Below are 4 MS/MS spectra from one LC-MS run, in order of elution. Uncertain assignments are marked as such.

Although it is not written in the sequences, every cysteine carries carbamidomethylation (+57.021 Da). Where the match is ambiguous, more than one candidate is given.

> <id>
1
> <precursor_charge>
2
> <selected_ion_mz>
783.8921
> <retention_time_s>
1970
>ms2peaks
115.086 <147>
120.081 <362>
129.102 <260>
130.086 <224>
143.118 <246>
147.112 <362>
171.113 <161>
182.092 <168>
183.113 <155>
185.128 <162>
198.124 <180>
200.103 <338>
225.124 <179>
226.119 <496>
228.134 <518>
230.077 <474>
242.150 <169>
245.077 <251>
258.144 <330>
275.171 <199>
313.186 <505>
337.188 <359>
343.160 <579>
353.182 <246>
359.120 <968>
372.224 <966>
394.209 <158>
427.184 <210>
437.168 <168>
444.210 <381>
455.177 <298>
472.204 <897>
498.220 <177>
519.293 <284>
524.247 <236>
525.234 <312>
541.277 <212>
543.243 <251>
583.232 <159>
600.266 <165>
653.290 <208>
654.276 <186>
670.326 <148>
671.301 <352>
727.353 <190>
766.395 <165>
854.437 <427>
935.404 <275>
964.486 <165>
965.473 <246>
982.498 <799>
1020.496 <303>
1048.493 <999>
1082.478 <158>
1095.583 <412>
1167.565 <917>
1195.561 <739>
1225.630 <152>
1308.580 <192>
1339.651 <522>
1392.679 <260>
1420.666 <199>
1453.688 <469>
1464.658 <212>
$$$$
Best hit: INDEIQALEFPQK and a sodium ion in place of a proton (+21.982 Da), position not fixed by the fragments (confidence 0.90)
Fragment annotation: Imm-F 120.081, y1-H2O 129.102, y1-NH3 130.086, y1 147.112, int. AL 185.128, int. PQ-CO 198.124, int. QA 200.103, int. PQ 226.119, b2 228.134, int. ND 230.077, int. IQ 242.150, int. DE 245.077, y2-NH3 258.144, y2 275.171, int. IQA 313.186, b3 343.160, int. NDE 359.120, y3 372.224, a4 444.210, b4-NH3 455.177, b4 472.204, y4 519.293, y5-NH3 653.290, y12++ 727.353, y7 854.437, y8-H2O 964.486, y8-NH3 965.473, y8 982.498, a9 1020.496, b9 1048.493, y9 1095.583, a10 1167.565, b10 1195.561, y11 1339.651, a12 1392.679, b12 1420.666, y12 1453.688

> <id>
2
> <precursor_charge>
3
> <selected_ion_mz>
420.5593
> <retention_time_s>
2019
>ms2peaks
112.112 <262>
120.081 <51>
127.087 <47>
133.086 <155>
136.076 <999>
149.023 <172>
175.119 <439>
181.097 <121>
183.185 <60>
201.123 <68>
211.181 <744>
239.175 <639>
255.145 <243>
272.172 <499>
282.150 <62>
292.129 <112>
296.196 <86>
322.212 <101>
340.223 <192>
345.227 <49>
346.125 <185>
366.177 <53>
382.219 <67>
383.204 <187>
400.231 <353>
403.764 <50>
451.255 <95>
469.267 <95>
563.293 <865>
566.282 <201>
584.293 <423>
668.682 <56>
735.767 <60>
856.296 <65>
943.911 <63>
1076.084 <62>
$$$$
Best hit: [+26.0157]-VLTEDIYQPR (confidence 0.85)
Mods: an acetaldehyde adduct on the N-terminus
Matched intensity: 81%
Fragment annotation: Imm-Y 136.076, y1 175.119, a2 211.181, b2 239.175, y2-NH3 255.145, y2 272.172, y4++ 282.150, int. YQ 292.129, b3-H2O 322.212, b3 340.223, int. TED 346.125, y3-H2O 382.219, y3-NH3 383.204, y3 400.231, b4-H2O 451.255, b4 469.267, y4 563.293, b5-H2O 566.282, b5 584.293

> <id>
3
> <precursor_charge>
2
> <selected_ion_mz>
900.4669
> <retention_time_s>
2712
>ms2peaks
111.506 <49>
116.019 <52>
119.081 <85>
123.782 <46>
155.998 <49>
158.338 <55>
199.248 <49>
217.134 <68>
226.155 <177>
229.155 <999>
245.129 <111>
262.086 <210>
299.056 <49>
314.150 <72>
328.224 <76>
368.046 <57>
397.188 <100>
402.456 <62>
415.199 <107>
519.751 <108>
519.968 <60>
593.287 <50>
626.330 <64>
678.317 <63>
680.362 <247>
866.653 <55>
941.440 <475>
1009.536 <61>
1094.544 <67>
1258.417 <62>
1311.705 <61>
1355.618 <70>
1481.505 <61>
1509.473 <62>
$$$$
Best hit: TCPKPDELPFSTVVPL (confidence 0.90)
Mods: only the fixed ones
Formula: C82H130N18O25S
Matched intensity: 66%
Fragment annotation: int. PF-CO 217.134, int. PK 226.155, y2 229.155, int. PF 245.129, b2 262.086, y3 328.224, b9++ 519.751, b10++ 593.287, b12-H2O++ 678.317, int. PKPDEL 680.362, b8 941.440, b12-H2O 1355.618

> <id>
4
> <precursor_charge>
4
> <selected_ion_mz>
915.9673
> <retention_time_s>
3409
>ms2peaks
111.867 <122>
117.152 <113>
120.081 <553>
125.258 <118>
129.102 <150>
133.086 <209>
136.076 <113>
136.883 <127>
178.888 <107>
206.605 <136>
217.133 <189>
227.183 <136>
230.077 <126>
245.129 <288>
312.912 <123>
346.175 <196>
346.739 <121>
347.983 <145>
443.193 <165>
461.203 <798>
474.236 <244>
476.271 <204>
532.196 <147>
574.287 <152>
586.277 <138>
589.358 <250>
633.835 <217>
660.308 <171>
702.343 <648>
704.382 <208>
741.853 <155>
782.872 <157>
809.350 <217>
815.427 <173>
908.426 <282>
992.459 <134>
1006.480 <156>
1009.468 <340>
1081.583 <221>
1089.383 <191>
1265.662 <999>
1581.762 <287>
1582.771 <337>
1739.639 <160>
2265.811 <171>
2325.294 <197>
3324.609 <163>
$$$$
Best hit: NN[+0.9840]QNSIHVTPTFQVPFTDLQIPSYTLDLSEIK (confidence 0.50); alternatively N[+0.9840]NQNSIHVTPTFQVPFTDLQIPSYTLDLSEIK (confidence 0.35)
Positional isomers that this scan does not fully resolve.
Fragment annotation, assuming the first: Imm-F 120.081, y1-H2O 129.102, Imm-Y 136.076, b2 230.077, int. PTF 346.175, int. PFTD 461.203, int. PTFQ 474.236, y4 476.271, int. PFTDL 574.287, y5 589.358, int. PFTDLQ 702.343, y6 704.382, b13++ 741.853, b14-NH3++ 782.872, b7 809.350, b8 908.426, b9 1009.468, y9 1081.583, y11 1265.662, b14 1581.762, b14 isotope 1582.771

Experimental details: The enzyme used for digestion was trypsin. Instrument of acquisition: Q Exactive.